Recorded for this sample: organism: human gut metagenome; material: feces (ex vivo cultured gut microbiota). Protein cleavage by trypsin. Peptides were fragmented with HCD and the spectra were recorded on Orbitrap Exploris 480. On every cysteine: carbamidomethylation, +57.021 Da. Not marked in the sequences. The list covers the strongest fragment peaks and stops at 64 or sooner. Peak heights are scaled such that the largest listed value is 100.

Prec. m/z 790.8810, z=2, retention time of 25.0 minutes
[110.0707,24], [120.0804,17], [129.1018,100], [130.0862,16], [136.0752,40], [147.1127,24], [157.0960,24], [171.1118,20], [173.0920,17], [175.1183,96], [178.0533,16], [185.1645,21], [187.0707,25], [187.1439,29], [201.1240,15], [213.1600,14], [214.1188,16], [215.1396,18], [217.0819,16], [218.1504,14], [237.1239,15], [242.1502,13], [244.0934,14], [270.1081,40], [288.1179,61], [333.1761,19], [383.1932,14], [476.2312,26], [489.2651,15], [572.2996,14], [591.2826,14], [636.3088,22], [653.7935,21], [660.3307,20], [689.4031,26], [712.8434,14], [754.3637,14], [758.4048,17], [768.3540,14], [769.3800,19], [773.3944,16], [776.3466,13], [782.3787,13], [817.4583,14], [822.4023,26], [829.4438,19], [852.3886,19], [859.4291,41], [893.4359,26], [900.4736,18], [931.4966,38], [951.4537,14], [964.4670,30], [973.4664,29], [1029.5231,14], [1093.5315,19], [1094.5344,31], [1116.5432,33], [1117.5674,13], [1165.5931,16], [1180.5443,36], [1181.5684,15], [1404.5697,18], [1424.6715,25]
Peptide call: ADTLSEAASVM(ox)GVDAK, 99%
Chemical formula: C64H109N17O27S | Precursor mass error: +4.7 ppm | Share of listed intensity explained: 41% | Bond coverage: 12 of 15 | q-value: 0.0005 | Residues the ladder does not order: A1-D2, S9-V10, G12-V13
Fragment matches:
129.1018,y1-H2O
288.1179,b3
270.1081,b3-H2O
1180.5443,y12
1116.5432,y12-CH4SO
964.4670,y10
822.4023,y8
893.4359,y9
187.0707,b2
147.1127,y1
636.3088,y6
333.1761,y3
1093.5315,y11
829.4438,y9-CH4SO
900.4736,y10-CH4SO
758.4048,y8-CH4SO
130.0862,y1-NH3
201.1240,y2-NH3
489.2651,y5
218.1504,y2
383.1932,b4-H2O
1029.5231,y11-CH4SO
572.2996,y6-CH4SO